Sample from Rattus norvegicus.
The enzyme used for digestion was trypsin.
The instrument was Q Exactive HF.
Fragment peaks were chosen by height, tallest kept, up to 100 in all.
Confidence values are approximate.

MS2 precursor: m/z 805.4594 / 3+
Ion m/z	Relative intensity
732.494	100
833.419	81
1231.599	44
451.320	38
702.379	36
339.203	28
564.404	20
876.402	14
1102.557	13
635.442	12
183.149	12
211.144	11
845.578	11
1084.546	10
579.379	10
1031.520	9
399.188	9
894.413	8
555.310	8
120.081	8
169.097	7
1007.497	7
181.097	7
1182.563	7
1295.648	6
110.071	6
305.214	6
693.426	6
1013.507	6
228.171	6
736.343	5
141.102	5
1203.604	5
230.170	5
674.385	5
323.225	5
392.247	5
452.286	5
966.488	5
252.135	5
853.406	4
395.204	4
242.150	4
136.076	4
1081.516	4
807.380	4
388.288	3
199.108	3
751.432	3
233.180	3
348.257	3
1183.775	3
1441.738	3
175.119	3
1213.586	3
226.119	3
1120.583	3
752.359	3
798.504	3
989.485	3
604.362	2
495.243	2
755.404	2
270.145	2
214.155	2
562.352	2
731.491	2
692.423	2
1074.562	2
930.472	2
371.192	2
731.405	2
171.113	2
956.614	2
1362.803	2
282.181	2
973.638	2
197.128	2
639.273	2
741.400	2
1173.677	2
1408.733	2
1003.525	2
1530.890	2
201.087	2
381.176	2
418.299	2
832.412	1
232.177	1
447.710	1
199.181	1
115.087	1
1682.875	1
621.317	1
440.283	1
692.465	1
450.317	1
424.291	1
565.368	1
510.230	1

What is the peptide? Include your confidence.
[+304.2071]-SYFMPTAEPLQLPAIK[+304.2071]
Confidence: confident
Lower-ranked matches: none close

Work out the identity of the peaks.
[(451.320, "y1"), (564.404, "y2"), (635.442, "y3"), (732.494, "y4"), (845.578, "y5"), (973.638, "y6"), (1183.775, "y8"), (392.247, "b1"), (555.310, "b2"), (702.379, "b3"), (833.419, "b4"), (930.472, "b5"), (1031.520, "b6"), (1102.557, "b7"), (1231.599, "b8"), (1441.738, "b10"), (1682.875, "b12"), (956.614, "y6-17"), (1013.507, "b6-18"), (1084.546, "b7-18"), (1213.586, "b8-18"), (674.385, "a3"), (1003.525, "a6"), (1074.562, "a7"), (1203.604, "a8"), (141.102, "int(PA-28)"), (169.097, "int(PA)"), (171.113, "int(PT-28)"), (181.097, "int(PT-18)"), (183.149, "int(PL-28)"), (199.108, "int(PT)"), (201.087, "int(AE)"), (211.144, "int(PL)"), (214.155, "int(LQ-28)"), (242.150, "int(LQ)"), (252.135, "int(PTA-18)"), (270.145, "int(PTA)"), (282.181, "int(LPA)"), (339.203, "int(PLQ)"), (399.188, "int(PTAE)"), (452.286, "int(PLQL)"), (120.081, "Imm-F"), (136.076, "Imm-Y"), (305.214, "tag ion")]

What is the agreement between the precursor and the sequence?
By calculation the m/z is 805.4598, which means an error of -0.5 ppm.

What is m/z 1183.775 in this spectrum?
The identity of the m/z 1183.775 peak is y8: the last 8 residues (PLQLPAIK), charge 1+.

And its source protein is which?
Vitamin D-binding protein (Gc, P04276), residues 312 to 327.

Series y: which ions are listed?
y1, y2, y3, y4, y5, y6 and y8.